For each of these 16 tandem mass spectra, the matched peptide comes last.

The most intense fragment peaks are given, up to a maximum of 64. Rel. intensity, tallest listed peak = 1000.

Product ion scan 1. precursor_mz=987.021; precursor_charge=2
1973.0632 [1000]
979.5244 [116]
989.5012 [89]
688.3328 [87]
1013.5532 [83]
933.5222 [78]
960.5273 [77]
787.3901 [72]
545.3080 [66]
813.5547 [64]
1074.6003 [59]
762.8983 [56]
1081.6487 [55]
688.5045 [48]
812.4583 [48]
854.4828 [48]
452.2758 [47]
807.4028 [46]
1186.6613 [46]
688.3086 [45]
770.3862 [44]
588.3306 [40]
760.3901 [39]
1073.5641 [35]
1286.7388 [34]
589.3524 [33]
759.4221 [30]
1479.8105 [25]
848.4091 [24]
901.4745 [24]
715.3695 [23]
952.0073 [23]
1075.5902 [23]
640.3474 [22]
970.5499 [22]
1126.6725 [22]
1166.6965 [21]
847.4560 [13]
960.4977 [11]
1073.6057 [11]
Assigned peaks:
588.3306  y4
960.4977  y8
1073.5641  y9 +I
1186.6613  y10 +L
688.3086  b6
787.3901  b7 +V
1013.5532  b9 +LI
Best hit: SKDIEDVLILSGDHLYR
Estimated confidence: fairly confident, 90%
Elemental formula: C87H141N23O29

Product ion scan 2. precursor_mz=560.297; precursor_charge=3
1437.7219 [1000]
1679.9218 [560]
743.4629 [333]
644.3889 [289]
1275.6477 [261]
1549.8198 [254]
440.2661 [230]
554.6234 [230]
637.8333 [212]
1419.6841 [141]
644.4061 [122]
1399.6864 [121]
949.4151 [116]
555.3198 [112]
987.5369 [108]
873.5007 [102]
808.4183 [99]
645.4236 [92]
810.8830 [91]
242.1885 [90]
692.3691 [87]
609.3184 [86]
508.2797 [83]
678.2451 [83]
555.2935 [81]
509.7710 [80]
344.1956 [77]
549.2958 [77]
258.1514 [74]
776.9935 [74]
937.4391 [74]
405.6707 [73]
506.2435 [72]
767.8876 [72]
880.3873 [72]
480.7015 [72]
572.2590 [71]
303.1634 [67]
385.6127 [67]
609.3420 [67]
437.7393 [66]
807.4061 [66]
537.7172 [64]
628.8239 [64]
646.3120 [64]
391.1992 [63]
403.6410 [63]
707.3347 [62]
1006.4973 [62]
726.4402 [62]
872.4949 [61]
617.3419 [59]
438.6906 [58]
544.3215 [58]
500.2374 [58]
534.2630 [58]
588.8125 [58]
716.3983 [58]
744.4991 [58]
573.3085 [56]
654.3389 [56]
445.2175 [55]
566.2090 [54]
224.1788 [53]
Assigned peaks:
644.3889  y5
743.4629  y6 +V
872.4949  y7 +E
987.5369  y8 +D
609.3184  y10^2 +ET
637.8333  y11^2 +G
1437.7219  y12 +Y
242.1885  b2 +KI
692.3691  b6
807.4061  b7 +D
258.1514  y2-NH3
726.4402  y6-NH3
628.8239  y11-H2O^2
1419.6841  y12-H2O
224.1788  b2-H2O
573.3085  b5-H2O
554.6234  prec-NH3^3
Best hit: KIYGETDEVNRVQK
Estimated confidence: fairly confident, 90%
Elemental formula: C72H119N21O25
Source protein: Magnesium protoporphyrin IX methyltransferase, chloroplastic (CHLM, Q9SW18)

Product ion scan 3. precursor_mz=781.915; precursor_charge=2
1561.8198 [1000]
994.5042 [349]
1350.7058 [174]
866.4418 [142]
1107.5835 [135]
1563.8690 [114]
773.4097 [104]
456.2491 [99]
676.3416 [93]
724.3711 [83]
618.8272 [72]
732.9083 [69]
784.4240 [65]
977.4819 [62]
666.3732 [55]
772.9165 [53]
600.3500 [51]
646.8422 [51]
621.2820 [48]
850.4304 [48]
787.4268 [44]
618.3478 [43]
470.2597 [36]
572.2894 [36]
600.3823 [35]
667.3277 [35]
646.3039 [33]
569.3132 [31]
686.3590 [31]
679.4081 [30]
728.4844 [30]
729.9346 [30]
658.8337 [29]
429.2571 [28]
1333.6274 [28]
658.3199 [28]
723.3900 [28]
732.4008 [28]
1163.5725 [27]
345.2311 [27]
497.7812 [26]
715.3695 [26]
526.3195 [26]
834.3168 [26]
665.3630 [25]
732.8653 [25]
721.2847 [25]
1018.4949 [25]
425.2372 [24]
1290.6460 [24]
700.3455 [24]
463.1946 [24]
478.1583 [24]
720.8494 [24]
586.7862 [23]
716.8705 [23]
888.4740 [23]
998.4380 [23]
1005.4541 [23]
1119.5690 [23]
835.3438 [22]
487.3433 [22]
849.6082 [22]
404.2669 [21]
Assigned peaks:
665.3630  y5
866.4418  y7 +SN
994.5042  y8 +Q
1107.5835  y9 +I
456.2491  b4
784.4240  b7 +IQS
977.4819  y8-NH3
1333.6274  y11-NH3
667.3277  y11-NH3^2
700.3455  b12-NH3^2
772.9165  prec-H2O^2
773.4097  prec-NH3^2
463.1946  internal-SNNF
Best hit: VIDQIQSNNFEKK
Estimated confidence: fairly confident, 90%
Elemental formula: C68H111N19O23

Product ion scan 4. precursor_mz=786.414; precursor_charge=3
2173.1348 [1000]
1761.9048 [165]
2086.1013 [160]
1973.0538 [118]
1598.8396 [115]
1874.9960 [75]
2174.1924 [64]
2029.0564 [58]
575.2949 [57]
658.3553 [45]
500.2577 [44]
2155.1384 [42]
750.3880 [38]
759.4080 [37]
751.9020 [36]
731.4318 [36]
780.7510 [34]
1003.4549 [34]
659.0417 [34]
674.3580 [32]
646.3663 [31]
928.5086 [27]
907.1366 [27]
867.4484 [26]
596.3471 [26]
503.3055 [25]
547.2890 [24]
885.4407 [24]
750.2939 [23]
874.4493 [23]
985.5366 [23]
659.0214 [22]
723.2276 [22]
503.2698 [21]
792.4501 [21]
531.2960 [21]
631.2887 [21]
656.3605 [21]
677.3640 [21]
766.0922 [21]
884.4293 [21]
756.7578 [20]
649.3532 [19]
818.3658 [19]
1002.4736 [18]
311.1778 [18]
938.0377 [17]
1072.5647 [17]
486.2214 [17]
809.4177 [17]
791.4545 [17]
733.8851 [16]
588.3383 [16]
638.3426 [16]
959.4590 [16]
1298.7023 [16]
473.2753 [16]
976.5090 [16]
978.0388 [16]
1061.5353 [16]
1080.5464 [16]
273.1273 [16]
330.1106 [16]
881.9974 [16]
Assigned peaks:
791.4545  y6
928.5086  y7 +H
649.3532  y11^2
750.3880  y13^2 +SD
1598.8396  y14 +V
1761.9048  y15 +Y
1874.9960  y16 +L
2029.0564  y18 +GP
2086.1013  y19 +G
2173.1348  y20 +S
596.3471  b7
759.4080  b8 +Y
2155.1384  y20-H2O
311.1778  b4-H2O
780.7510  prec-NH3^3
Best hit: AISGGPLYVSDSPGKHNFELLR
Estimated confidence: fairly confident, 90%
Elemental formula: C106H165N29O32

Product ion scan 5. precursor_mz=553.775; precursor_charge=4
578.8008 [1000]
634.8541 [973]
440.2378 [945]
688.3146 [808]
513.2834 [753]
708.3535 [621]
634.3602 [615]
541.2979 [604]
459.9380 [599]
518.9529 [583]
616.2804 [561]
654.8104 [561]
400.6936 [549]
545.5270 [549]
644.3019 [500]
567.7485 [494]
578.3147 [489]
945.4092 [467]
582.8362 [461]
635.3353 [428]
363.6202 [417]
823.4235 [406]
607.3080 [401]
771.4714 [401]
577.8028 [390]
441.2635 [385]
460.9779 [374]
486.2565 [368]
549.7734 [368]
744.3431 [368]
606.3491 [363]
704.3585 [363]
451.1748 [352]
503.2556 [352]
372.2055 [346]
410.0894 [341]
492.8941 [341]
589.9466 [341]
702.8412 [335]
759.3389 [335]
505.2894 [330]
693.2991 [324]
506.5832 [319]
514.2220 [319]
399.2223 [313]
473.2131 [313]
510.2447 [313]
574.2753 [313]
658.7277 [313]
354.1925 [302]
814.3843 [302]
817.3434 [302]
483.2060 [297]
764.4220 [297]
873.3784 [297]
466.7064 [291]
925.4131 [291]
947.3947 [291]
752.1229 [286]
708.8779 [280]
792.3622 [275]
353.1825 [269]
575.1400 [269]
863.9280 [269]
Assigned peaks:
440.2378  y3 +HQR
513.2834  y8^2
577.8028  y9^2 +E
863.9280  y14^2
688.3146  b6
817.3434  b7 +E
945.4092  b8 +Q
473.2131  b8^2
814.3843  b14-NH3^2
Best hit: RNQSSDEQIEKSEIQHQR
Estimated confidence: fairly confident, 90%
Elemental formula: C88H146N32O35

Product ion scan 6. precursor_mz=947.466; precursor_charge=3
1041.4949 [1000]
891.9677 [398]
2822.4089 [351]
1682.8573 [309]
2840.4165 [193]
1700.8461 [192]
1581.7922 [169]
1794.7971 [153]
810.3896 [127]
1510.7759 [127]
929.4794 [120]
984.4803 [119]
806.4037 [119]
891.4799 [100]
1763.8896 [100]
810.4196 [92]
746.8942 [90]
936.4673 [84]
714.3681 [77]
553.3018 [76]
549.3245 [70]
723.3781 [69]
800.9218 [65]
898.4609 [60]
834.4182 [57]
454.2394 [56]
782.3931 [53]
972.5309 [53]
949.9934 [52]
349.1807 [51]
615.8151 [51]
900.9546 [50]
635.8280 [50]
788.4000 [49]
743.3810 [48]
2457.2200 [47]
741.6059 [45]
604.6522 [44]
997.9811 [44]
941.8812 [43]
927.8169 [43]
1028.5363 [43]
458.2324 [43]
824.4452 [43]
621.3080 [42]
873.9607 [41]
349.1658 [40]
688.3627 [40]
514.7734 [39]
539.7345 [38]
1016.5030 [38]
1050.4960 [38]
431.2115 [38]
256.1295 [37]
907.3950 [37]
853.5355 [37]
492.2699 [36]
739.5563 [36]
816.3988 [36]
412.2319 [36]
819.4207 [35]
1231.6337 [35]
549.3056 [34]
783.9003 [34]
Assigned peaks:
349.1807  y3 +SSR
549.3056  y5 +SI
723.3781  y7 +SS
810.3896  y8 +S
984.4803  y10 +SS
1041.4949  y11 +G
621.3080  y13^2 +TV
806.4037  y17^2
458.2324  b8^2
1028.5363  b9 +I
514.7734  b9^2
714.3681  b13^2
1700.8461  b16 +TAT
1510.7759  b14-H2O
1581.7922  b15-H2O
1682.8573  b16-H2O
891.9677  b17-NH3^2
1050.4960  b21-H2O^2
2840.4165  prec
Best hit: RITAMNNNISNPTTATVGSSSSSSISSR
Estimated confidence: fairly confident, 90%
Elemental formula: C112H194N38O46S

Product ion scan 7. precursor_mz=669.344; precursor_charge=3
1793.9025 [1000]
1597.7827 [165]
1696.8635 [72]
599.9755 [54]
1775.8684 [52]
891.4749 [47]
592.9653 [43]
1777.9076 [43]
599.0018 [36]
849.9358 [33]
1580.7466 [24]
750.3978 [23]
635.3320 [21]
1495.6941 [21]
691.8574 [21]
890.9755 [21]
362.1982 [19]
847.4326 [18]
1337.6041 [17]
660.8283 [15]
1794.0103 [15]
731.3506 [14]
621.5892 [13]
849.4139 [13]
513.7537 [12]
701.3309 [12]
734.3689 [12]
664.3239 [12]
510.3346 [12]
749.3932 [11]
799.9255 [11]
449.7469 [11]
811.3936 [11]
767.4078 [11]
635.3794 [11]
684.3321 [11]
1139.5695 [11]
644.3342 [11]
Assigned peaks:
750.3978  y6
513.7537  y8^2 +EF
1139.5695  y9 +L
1597.7827  y13
1696.8635  y14 +V
1793.9025  y15 +P
510.3346  b5
1580.7466  y13-NH3
1775.8684  y15-H2O
Best hit: VLPVTDNQLEFC(+57.02)KEVSK
Estimated confidence: fairly confident, 90%
Elemental formula: C88H144N22O29S

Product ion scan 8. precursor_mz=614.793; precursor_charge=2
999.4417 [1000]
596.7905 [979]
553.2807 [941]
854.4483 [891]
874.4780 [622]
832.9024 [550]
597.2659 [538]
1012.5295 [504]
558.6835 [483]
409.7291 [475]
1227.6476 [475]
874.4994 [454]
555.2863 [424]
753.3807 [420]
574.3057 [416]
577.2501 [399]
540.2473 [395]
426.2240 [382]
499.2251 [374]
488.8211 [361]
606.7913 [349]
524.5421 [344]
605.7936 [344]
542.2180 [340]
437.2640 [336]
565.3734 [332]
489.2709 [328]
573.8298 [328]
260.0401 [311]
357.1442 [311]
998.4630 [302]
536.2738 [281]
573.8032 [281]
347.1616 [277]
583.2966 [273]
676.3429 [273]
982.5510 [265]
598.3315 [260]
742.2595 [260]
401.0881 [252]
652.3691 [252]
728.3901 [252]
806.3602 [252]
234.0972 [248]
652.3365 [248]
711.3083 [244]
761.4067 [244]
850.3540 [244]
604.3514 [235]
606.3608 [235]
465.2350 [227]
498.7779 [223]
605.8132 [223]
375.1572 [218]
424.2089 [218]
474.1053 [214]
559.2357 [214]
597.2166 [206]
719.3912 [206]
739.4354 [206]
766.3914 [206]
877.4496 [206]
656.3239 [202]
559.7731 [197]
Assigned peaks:
553.2807  y5
652.3365  y6 +V
753.3807  y7 +T
854.4483  y8 +T
1012.5295  y10 +GT
375.1572  b4
577.2501  b6 +TT
357.1442  b4-H2O
559.2357  b6-H2O
347.1616  a4
605.7936  prec-H2O^2
Best hit: DTGTTTVSSGFR
Estimated confidence: fairly confident, 90%
Elemental formula: C50H81N15O21

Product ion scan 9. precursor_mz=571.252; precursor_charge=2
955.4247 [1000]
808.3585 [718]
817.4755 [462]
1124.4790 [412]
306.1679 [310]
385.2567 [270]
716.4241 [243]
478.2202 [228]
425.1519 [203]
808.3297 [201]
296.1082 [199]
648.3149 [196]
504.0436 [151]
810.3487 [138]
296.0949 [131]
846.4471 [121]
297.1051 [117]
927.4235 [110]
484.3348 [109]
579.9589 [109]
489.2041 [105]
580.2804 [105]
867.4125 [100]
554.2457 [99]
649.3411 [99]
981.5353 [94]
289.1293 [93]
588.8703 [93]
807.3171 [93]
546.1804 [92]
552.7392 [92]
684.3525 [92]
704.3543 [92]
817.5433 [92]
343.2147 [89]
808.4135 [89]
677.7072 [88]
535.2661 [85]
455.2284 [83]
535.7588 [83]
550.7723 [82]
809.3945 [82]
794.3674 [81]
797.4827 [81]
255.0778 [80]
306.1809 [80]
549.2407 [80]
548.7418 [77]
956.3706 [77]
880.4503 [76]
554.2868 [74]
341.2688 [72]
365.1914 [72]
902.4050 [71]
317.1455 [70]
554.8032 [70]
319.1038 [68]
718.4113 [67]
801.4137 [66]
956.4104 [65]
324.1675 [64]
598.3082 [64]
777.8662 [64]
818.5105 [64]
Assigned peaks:
648.3149  y5
808.3297  y6 +C(+57.02)
955.4247  y7 +F
489.2041  b7-NH3^2
Best hit: WFC(+57.02)C(+57.02)IRAE
Estimated confidence: fairly confident, 90%
Elemental formula: C50H72N14O13S2
Source protein: RPM1-interacting protein 4 (RIN4) family protein (At2g04410, F4IV84)

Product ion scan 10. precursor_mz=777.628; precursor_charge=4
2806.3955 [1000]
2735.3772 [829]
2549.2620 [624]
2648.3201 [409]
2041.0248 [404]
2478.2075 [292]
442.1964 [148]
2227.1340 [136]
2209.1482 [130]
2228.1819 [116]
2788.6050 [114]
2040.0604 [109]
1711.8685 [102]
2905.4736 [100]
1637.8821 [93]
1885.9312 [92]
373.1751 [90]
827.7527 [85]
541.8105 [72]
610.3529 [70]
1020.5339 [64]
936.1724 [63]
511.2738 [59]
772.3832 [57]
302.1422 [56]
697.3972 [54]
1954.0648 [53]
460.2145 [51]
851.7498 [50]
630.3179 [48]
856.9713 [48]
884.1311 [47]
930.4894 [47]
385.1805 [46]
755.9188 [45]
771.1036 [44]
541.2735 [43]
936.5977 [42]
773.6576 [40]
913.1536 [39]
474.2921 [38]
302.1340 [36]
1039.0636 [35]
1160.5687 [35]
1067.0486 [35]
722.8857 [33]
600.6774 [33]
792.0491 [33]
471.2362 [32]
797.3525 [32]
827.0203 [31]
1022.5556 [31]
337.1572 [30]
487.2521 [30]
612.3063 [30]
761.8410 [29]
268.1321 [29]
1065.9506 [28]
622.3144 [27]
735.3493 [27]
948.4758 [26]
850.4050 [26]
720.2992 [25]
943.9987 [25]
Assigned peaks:
610.3529  y5
541.8105  y10^2
697.3972  y13^2 +PVD
1160.5687  y20^2
2478.2075  y22 +SA
2549.2620  y23 +A
850.4050  y23^3
2648.3201  y24 +V
2735.3772  y25 +S
2806.3955  y26 +A
2905.4736  y27 +V
302.1340  b3 +SDV
373.1751  b4 +A
460.2145  b5 +S
630.3179  b7 +VA
442.1964  b5-H2O
541.2735  b6-H2O
612.3063  b7-H2O
Best hit: SDVASVASADEFEYKDPVDGSISKHQGIR
Estimated confidence: fairly confident, 90%
Elemental formula: C133H207N37O49

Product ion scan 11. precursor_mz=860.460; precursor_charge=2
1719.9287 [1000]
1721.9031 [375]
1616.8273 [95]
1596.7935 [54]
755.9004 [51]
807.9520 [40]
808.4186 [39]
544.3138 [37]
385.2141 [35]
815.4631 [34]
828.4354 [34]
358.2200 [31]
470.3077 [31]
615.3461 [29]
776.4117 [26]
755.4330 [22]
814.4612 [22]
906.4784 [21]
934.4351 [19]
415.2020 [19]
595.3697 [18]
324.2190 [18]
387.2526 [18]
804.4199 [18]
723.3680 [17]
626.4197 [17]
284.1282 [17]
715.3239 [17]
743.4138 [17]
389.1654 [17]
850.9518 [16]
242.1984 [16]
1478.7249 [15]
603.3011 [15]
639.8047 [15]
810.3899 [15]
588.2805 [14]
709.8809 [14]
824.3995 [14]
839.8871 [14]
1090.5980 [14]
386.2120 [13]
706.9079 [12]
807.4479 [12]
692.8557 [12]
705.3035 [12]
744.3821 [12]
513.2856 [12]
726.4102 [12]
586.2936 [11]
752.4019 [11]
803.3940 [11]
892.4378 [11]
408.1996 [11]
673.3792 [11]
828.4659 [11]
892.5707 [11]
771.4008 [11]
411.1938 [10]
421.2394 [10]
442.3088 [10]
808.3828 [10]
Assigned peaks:
544.3138  y6
615.3461  y7 +A
743.4138  y8 +Q
906.4784  y9 +Y
1090.5980  y11 +AL
1478.7249  y14 +DIC(+57.02)
470.3077  b4
814.4612  b7 +C(+57.02)AL
442.3088  a4
1719.9287  prec
Best hit: LKDIC(+57.02)ALYQATGPAAK
Estimated confidence: fairly confident, 90%
Elemental formula: C76H126N20O23S

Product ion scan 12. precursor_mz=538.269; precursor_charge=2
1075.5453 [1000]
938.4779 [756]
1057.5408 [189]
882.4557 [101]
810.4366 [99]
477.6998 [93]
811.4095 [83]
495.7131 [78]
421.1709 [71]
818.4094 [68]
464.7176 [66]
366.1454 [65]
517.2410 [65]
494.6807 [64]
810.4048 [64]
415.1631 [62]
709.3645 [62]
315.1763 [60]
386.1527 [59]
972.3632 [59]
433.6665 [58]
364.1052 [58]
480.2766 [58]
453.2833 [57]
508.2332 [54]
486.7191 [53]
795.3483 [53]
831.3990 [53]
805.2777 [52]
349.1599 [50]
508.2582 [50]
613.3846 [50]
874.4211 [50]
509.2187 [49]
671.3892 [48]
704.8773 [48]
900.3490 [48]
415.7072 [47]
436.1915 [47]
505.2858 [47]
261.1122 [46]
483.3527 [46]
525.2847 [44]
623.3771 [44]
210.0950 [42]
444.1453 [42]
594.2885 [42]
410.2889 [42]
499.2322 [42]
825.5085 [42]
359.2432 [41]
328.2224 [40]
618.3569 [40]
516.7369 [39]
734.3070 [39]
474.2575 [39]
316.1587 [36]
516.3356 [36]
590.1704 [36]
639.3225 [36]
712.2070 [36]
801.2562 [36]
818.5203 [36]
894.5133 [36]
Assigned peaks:
709.3645  y6
810.4048  y7 +T
938.4779  y9 +GA
349.1599  b4-H2O
436.1915  b5-H2O
Best hit: HGATSVGQYR
Estimated confidence: fairly confident, 90%
Elemental formula: C45H70N16O15

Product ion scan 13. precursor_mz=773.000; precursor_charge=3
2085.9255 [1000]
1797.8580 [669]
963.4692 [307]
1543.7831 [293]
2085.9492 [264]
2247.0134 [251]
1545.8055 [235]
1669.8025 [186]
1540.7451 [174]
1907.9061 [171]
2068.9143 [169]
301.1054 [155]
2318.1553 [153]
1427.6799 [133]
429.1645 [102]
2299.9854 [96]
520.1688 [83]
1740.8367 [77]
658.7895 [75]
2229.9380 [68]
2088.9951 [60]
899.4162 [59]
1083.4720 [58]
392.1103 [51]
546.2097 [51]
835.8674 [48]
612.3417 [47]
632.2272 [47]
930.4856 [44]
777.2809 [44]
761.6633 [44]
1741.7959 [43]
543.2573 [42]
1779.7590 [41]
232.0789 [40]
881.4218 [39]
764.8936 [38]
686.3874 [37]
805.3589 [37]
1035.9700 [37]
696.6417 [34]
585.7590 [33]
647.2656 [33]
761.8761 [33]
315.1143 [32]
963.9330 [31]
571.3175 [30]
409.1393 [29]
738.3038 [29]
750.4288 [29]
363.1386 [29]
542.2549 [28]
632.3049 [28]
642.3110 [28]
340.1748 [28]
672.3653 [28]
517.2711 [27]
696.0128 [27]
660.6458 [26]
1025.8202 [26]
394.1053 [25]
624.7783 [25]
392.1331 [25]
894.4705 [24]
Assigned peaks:
1083.4720  y8
542.2549  y8^2
585.7590  y9^2 +S
1427.6799  y12 +LSG
1540.7451  y13 +I
1669.8025  y14 +E
1740.8367  y15 +A
1797.8580  y16 +G
899.4162  y16^2
963.4692  y17^2 +Q
2085.9255  y18 +C(+57.02)
232.0789  b2 +AC(+57.02)
392.1103  b3 +C(+57.02)
520.1688  b4 +Q
777.2809  b7 +GAE
761.8761  y13-H2O^2
1907.9061  y17-H2O
2068.9143  y18-NH3
Best hit: AC(+57.02)C(+57.02)QGAEILSGSPSKEFC(+57.02)C(+57.02)R
Estimated confidence: fairly confident, 90%
Elemental formula: C92H149N29O33S4

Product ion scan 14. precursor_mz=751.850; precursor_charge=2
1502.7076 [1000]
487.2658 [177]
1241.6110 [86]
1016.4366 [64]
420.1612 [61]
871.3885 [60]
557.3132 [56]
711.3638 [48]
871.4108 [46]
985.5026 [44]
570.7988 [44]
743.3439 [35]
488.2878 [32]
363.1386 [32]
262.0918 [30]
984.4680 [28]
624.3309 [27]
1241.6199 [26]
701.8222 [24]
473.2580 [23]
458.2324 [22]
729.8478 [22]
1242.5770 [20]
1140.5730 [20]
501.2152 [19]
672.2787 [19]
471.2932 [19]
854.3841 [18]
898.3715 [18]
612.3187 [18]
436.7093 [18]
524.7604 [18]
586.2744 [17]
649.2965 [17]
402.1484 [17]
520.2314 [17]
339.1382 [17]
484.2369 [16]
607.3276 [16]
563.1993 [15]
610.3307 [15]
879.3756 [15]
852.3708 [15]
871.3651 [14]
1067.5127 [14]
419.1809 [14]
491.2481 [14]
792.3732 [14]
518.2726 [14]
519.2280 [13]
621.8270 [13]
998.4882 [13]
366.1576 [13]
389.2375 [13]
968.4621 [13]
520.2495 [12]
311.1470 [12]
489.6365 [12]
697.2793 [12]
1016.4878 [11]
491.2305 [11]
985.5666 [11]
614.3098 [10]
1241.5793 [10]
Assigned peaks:
487.2658  y4
624.3309  y5 +H
711.3638  y6 +S
871.3885  y7 +C(+57.02)
984.4680  y8 +L
1140.5730  y10 +GV
1241.6110  y11 +T
262.0918  b2 +TC(+57.02)
363.1386  b3 +T
420.1612  b4 +G
519.2280  b5 +V
879.3756  b8 +LC(+57.02)S
1016.4366  b9 +H
484.2369  y8-NH3^2
402.1484  b4-H2O
501.2152  b5-H2O
614.3098  b6-H2O
491.2305  a5
743.3439  prec-NH3^2
Best hit: TC(+57.02)TGVLC(+57.02)SHPQSR
Estimated confidence: confident, 99%
Elemental formula: C59H99N21O21S2
Source protein: ABC transporter F family member 1 (ABCF1, Q9FJH6)

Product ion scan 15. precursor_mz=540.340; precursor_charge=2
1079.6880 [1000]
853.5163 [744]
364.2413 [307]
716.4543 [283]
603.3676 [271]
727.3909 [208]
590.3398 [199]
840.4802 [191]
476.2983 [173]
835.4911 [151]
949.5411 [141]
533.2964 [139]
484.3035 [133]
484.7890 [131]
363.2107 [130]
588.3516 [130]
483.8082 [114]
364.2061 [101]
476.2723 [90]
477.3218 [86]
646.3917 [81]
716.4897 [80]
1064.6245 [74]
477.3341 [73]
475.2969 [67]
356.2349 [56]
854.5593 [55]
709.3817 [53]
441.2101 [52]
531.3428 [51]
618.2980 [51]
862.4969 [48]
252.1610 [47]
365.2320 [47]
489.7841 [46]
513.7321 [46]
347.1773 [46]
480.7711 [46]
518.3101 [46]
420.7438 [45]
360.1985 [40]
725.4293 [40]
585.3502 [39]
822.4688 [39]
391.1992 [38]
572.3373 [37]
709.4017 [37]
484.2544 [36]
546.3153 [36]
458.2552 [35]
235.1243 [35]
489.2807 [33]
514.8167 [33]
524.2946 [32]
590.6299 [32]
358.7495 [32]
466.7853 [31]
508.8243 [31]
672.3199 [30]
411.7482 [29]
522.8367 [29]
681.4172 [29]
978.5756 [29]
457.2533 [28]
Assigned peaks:
603.3676  y5
716.4543  y6 +L
853.5163  y7 +H
483.8082  y8^2 +L
364.2413  b3 +ILH
477.3218  b4 +L
531.3428  prec-H2O^2
1079.6880  prec
Best hit: ILHLKGDRK
Estimated confidence: fairly confident, 90%
Elemental formula: C48H86N16O12

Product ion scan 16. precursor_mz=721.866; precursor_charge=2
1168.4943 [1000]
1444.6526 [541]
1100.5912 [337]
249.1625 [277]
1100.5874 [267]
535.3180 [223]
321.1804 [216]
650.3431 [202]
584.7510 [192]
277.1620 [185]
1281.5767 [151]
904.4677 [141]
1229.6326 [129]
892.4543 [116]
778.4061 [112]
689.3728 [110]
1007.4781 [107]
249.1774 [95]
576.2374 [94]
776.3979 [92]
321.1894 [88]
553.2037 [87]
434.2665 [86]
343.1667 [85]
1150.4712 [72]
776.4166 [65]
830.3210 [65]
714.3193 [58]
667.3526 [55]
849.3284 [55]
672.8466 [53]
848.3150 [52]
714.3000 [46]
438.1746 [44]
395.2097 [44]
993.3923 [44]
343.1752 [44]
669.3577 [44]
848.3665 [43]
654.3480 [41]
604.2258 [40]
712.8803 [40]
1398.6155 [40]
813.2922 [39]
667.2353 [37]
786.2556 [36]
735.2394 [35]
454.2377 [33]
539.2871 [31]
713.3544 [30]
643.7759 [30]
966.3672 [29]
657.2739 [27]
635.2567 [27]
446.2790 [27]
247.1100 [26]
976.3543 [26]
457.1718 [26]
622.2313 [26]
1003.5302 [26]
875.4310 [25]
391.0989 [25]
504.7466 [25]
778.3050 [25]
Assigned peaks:
446.2790  y4
689.3728  y6 +NE
776.3979  y7 +S
904.4677  y8 +Q
1003.5302  y9 +V
1100.5874  y10 +P
1229.6326  y11 +E
343.1667  b3 +VNE
539.2871  b5 +PV
667.3526  b6 +Q
Best hit: VNEPVQSNEGLTR
Estimated confidence: fairly confident, 90%
Elemental formula: C59H99N19O23

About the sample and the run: The material is from Arabidopsis thaliana. Recorded for this sample: material: seedlings; time: 10 days; extract: anti-GFP immunoprecipitation. Peptides were generated by digestion with trypsin. Data were collected with CID fragmentation on timsTOF Pro.